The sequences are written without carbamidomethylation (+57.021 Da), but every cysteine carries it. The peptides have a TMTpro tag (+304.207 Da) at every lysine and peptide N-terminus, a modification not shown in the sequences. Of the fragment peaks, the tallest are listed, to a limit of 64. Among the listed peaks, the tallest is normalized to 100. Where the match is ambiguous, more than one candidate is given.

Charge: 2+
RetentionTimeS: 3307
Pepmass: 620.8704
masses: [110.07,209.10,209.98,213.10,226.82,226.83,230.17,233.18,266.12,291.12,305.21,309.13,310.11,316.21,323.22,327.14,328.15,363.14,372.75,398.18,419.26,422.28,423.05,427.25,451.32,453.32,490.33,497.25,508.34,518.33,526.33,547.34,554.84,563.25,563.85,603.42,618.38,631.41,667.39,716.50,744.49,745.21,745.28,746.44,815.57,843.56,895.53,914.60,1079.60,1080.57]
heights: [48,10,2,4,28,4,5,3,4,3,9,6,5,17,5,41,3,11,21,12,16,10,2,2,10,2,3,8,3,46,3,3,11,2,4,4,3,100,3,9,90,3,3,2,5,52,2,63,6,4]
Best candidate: NVLIVAHGN (confidence 99%)
Molecular formula: C49[13C]7H94N14[15N]2O15
Backbone bonds with an ion: 8 of 8
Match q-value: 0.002
From protein: 2,3-bisphosphoglycerate-dependent phosphoglycerate mutase (gpmA, Q6MJP3)
Taxon: Bdellovibrio bacteriovorus
Observed mass: 1239.726 Da
Order not shown by the fragments: none
Peak identities: y3 = 327.14 | y4 = 398.18 | y5 = 497.25 | b1 = 419.26 | b2 = 518.33 | b3 = 631.41 | b4 = 744.49 | b5 = 843.56 | b6 = 914.60 | b7++ = 526.33 | b8++ = 554.84 | y3-H2O = 309.13 | y3-NH3 = 310.11 | a2 = 490.33 | a3 = 603.42 | a4 = 716.50 | a5 = 815.57 | AH internal = 209.10 | AHG internal = 266.12 | imm H = 110.07 | whole tag = 305.21

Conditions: Cleavage enzyme: trypsin. For these measurements the instrument was Orbitrap Fusion Lumos.